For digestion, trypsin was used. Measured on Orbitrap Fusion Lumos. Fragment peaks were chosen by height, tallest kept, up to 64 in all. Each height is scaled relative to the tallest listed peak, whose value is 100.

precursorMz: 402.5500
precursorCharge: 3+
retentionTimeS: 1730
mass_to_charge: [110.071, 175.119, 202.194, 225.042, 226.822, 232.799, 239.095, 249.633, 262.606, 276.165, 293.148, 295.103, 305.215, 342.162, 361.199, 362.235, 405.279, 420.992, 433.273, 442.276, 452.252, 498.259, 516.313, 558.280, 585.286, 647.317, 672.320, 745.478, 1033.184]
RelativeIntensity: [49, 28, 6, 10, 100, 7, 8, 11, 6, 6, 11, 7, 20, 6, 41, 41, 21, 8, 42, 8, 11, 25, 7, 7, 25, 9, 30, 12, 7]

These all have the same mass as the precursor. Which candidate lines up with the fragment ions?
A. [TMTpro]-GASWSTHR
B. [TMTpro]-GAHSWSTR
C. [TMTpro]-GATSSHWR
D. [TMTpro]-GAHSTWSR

Option C. Matched b and y ions stand at 3 for A, 4 for B, 9 for C and 3 for D.

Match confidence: 99%
Peak assignments: imm. H (110.07), y1 (175.12), y3(2+) (249.63), y4(2+) (293.15), whole tag (305.22), y2 (361.20), b1 (362.24), a2 (405.28), b2 (433.27), y3 (498.26), b3-H2O (516.31), y4 (585.29), y5 (672.32)